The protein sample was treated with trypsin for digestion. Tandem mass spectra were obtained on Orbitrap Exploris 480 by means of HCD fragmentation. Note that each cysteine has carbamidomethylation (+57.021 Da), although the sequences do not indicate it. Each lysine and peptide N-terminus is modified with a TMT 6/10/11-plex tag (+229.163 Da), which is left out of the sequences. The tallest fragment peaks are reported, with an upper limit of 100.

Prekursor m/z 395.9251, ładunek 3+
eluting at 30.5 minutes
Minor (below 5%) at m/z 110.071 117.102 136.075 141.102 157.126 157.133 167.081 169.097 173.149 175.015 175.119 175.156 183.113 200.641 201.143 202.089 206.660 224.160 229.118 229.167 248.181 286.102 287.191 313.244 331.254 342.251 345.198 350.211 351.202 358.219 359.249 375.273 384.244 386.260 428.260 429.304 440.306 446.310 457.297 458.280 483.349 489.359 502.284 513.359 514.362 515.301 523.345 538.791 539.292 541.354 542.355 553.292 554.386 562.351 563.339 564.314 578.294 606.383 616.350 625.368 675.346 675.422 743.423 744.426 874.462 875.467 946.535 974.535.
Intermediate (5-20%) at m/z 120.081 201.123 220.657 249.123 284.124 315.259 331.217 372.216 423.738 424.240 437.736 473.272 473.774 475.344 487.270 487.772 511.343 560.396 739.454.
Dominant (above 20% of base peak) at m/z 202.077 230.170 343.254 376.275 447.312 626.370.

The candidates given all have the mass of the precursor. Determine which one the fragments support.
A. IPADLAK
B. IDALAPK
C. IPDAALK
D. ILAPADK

Answer: A
Ion types: b and y; matched: 10 for A, 3 for B, 6 for C and 2 for D.

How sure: high, 98%
Peak annotations:
ion	m/z
y1	376.275
b4	626.370
y2	447.312
b1	343.254
tag ion	230.170
a1	315.259
b3	511.343
y3	560.396
PAD internal	284.124
DL-CO internal	201.123
b5	739.454
a3	483.349
y4	675.422
b2	440.306
y2++	224.160
DL internal	229.118
y1-NH3	359.249
PA-CO internal	141.102
PA internal	169.097
y2-H2O	429.304